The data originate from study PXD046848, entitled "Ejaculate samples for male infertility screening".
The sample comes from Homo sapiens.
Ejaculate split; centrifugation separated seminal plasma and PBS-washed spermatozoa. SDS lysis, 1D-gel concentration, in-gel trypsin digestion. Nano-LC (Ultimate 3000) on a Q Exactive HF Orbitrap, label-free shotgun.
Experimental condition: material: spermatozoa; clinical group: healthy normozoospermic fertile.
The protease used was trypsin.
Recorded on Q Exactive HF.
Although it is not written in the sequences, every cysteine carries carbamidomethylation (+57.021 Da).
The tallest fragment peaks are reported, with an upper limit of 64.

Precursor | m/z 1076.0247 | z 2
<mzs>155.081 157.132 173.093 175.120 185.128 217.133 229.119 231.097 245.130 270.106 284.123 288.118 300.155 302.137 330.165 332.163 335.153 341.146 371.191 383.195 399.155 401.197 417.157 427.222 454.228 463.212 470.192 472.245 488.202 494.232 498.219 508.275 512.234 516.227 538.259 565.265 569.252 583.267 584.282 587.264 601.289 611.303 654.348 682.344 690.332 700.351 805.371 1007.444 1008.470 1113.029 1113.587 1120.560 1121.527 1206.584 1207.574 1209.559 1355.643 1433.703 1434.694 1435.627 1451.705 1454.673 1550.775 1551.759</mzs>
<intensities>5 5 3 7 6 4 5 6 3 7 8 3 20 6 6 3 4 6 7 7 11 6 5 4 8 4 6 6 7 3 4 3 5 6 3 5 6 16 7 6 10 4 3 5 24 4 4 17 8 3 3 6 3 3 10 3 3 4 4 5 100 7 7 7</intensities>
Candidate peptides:
1. ALDATEVPFSITTDNLQCR - 0.99
Error: +1.6 ppm | Intensity explained: 66% | Backbone bonds with an ion: 14 of 18 | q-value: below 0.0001 | Protein: Tektin-4 (TEKT4, Q8WW24) | Organism: Homo sapiens | Residues the ladder does not order: A1-L2, P8-F9, N15-L16
Assigned peaks: 175.120 y_1, 335.153 y_2, 463.212 y_3, 690.332 y_5, 805.371 y_6, 1007.444 y_8, 1120.560 y_9, 1207.574 y_10, 1451.705 y_12, 1550.775 y_13, 185.128 b_2, 300.155 b_3, 371.191 b_4, 472.245 b_5, 601.289 b_6, 700.351 b_7, 1433.703 y_12-18, 1434.694 y_12-17, 454.228 b_5-18, 583.267 b_6-18, 682.344 b_7-18, 157.132 a_2, 155.081 int. AT-18, 173.093 int. AT, 217.133 int. PF-28, 229.119 int. LD, 231.097 int. TE, 245.130 int. PF, 302.137 int. ATE, 332.163 int. PFS, 427.222 int. TEVP, 516.227 int. NLQC